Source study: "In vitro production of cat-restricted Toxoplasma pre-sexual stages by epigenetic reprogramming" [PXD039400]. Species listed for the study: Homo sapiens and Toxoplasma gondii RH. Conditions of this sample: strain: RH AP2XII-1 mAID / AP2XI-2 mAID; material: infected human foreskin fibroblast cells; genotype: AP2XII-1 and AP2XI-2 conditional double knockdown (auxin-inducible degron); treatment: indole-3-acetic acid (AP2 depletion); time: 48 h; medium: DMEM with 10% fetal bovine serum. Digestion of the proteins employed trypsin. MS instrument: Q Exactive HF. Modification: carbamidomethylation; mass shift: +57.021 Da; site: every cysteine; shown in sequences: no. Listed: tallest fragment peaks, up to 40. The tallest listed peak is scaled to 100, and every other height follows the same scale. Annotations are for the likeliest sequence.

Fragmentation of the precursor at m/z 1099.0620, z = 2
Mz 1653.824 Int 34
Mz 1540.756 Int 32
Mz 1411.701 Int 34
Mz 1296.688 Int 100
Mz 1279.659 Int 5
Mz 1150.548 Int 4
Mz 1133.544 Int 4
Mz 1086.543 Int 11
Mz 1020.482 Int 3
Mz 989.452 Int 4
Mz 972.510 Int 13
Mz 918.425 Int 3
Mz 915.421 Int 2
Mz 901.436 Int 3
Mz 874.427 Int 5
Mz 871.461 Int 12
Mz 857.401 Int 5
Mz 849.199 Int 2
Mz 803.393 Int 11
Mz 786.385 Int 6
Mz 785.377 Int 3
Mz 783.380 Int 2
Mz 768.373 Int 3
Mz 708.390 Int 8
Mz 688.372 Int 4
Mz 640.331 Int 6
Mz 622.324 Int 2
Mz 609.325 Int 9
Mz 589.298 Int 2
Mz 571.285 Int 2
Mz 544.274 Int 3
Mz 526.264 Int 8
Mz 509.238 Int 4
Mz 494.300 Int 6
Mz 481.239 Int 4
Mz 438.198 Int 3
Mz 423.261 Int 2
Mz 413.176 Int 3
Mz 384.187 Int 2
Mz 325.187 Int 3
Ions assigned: y3 +YIK 423.261; y4 +A 494.300; y5 +D 609.325; y6 +V 708.390; y7 +Y 871.461; y8 +T 972.510; y9 +N 1086.543; y11 +PL 1296.688; y12 +D 1411.701; y13 +E 1540.756; y14 +L 1653.824; b6 544.274; b8 +LE 786.385; b9 +D 901.436; y11-NH3 1279.659; b5-H2O 413.176; b6-H2O 526.264; b7-NH3 640.331; b8-H2O 768.373; internal PLN 325.187; internal PLNTY 589.298; internal PLNTYV 688.372
Candidate: AANSSLLEDPLNTYVDAYIK, 99%
PTMs: none | Theoretical neutral mass: 2196.0950 Da | Precursor error: +6.6 ppm | Matched intensity: 82% | Cleavages seen: 11 of 19 | Protein: Glucosephosphate-mutase GPM2 (BN1205_009980, B9PVD0) | Taxon: Toxoplasma gondii | Order taken from the database: A1-L6, P10-L11, Y18-K20